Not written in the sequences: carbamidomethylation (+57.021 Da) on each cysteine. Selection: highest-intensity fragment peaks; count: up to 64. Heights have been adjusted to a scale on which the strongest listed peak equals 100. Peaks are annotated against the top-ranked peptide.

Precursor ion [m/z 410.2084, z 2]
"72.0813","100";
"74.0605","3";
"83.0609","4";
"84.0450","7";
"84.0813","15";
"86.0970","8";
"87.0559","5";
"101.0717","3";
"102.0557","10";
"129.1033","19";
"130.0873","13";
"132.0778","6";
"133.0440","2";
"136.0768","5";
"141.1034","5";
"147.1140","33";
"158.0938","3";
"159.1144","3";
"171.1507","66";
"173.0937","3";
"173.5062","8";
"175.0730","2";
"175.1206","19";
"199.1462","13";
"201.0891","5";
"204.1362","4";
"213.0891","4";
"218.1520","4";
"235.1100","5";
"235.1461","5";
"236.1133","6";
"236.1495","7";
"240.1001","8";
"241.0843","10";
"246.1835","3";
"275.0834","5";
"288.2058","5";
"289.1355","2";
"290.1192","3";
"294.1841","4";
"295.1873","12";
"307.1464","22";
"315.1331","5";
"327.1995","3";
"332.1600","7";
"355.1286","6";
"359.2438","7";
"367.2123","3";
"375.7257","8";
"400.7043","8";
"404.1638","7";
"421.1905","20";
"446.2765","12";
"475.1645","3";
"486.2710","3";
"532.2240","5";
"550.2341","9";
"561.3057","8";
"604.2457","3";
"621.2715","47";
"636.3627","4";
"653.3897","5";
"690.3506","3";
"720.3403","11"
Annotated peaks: 147.1140 = y1 +K, 307.1464 = y2 +C, 421.1905 = y3 +N, 550.2341 = y4 +E, 621.2715 = y5 +A, 720.3403 = y6 +V, 199.1462 = b2 +VV, 129.1033 = y1-H2O, 130.0873 = y1-NH3, 289.1355 = y2-H2O, 290.1192 = y2-NH3, 404.1638 = y3-NH3, 532.2240 = y4-H2O, 604.2457 = y5-NH3, 171.1507 = a2, 173.0937 = int AE-CO, 201.0891 = int AE, 275.0834 = int NC, 315.1331 = int AEN, 475.1645 = int AENC, 72.0813 = imm. V, 84.0450 = imm. E-H2O, 84.0813 = imm. K-NH3, 87.0559 = imm. N, 102.0557 = imm. E, 133.0440 = imm. C(cam)
Putative IDs: {"VVAENCK": "very strong"}
Modifications: only the fixed ones
Molecular formula: C33H58N10O12S
Calculated monoisotopic mass: 818.3956 Da
Backbone bonds with an ion: 6 of 6
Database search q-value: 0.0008
Observed mass: 818.402 Da

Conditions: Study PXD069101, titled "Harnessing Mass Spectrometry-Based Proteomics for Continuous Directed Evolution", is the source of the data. Sample from Saccharomyces cerevisiae. Freeze-dried yeast cells lysed in SDS buffer with heat and sonication, SP3 trypsin digestion; nanoflow C18 reversed-phase LC (26 min gradient) on Orbitrap Fusion, DDA, label-free (MaxQuant LFQ). The sample: method: nano C18 LC, Orbitrap Fusion DDA, label-free. Cleavage enzyme: trypsin. Ions fragmented via HCD.